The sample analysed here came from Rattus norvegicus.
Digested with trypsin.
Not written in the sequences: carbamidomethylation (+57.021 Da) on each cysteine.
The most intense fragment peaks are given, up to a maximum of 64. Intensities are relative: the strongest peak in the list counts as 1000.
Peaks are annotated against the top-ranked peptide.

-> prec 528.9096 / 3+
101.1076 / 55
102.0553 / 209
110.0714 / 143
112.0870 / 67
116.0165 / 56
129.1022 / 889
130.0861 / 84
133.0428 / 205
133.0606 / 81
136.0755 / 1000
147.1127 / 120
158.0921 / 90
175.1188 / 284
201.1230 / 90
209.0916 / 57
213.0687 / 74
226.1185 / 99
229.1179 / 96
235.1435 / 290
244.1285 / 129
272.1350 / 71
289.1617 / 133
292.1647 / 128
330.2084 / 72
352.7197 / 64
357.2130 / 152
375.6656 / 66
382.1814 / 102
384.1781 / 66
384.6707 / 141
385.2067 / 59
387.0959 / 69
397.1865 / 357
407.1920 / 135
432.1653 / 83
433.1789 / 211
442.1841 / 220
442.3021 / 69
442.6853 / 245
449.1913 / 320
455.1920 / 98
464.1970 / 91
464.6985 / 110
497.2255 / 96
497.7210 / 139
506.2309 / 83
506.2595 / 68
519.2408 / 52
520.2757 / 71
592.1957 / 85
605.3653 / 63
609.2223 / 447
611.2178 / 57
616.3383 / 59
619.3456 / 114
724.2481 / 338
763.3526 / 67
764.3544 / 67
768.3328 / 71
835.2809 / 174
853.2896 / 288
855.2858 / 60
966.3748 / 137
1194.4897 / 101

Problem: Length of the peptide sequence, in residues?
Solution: It has 12 residues.

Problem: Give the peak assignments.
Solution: 101.11 [Imm-K], 102.06 [Imm-E], 112.09 [Imm-R-NH3], 133.04 [Imm-C(cam)], 136.08 [Imm-Y], 158.09 [y1-NH3], 175.12 [y1], 201.12 [int(DL-CO)], 229.12 [int(DL)], 235.14 [a2], 244.13 [int(KD)], 272.14 [y2-NH3], 289.16 [y2], 292.16 [int(YK)], 357.21 [int(KDL)], 407.19 [int(YKD)], 432.17 [y3-NH3], 449.19 [y3], 506.26 [b4], 520.28 [int(YKDL)], 592.20 [y4-NH3], 609.22 [y4], 619.35 [b5], 724.25 [y5], 835.28 [y6-H2O], 853.29 [y6], 966.37 [y7], 1194.49 [y9]

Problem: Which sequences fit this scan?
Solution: VYKDLLEDCCNR
Estimated probability: 0.99

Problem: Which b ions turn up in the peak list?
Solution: b4 and b5.

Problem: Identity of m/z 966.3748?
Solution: The ion observed at m/z 966.3748 is y7. It represents the last 7 residues (LEDCCNR), charge 1+.

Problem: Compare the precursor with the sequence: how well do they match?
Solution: With a calculated m/z of 528.9097, the error comes to -0.2 ppm.